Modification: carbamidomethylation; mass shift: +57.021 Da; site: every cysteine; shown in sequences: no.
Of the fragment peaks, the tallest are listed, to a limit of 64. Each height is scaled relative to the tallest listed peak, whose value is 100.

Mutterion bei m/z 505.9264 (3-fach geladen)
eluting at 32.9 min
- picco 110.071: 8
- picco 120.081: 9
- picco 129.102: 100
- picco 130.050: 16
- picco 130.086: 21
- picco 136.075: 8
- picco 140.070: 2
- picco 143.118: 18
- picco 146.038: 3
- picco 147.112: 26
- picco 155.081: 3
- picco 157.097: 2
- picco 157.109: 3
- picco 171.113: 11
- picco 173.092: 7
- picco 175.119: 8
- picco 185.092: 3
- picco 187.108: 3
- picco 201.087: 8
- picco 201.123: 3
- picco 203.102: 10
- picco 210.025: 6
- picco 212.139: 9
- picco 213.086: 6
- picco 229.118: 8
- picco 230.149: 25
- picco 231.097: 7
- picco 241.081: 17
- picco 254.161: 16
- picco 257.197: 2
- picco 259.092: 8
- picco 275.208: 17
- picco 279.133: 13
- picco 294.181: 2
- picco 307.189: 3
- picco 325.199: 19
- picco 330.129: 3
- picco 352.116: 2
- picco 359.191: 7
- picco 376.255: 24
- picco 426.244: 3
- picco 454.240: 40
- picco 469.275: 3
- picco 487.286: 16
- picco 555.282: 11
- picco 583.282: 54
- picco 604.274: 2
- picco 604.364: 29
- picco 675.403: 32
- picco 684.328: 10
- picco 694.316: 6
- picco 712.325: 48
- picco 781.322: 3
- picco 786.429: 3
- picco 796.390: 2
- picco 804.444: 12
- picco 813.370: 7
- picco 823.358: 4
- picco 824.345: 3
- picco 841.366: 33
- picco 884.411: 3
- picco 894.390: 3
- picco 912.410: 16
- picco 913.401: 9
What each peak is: y1-H2O (129.102); y1-NH3 (130.086); int(AV-CO) (143.118); y1 (147.112); int(AV) (171.113); int(AE-CO) (173.092); int(AE) (201.087); int(VE-CO) (201.123); int(ET-CO) (203.102); int(TK-H2O) (212.139); int(ET-H2O) (213.086); int(VE) (229.118); int(TK) (230.149); int(ET) (231.097); int(EE-H2O) (241.081); b2 (254.161); y2-H2O (257.197); int(EE) (259.092); y2 (275.208); b3-H2O (307.189); b3 (325.199); int(AEE) (330.129); int(ETK) (359.191); y3 (376.255); a4 (426.244); b4 (454.240); y4-H2O (487.286); b5 (583.282); y5 (604.364); y6 (675.403); a6 (684.328); b6-H2O (694.316); b6 (712.325); y7-H2O (786.429); y7 (804.444); a7 (813.370); b7-H2O (823.358); b7-NH3 (824.345); b7 (841.366); a8 (884.411); b8-H2O (894.390); b8 (912.410)
Best match: RPAEEEEAVETKK
How sure: almost certain
Chemical formula: C63H106N18O25
Calculated mass: 1514.7577 Da
Precursor mass error: -0.2 ppm
Matched intensity: 85%
Bonds covered: 10 of 12
Source protein: Prothymosin alpha (si:ch211-222l21.1, E7F290)
Location: 94-106
Precursor neutral mass: 1514.757 Da

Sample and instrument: This one is from Danio rerio. Sample details: material: whole larvae; time: 6 days post fertilization. Cleavage enzyme: trypsin. Recorded on Q Exactive.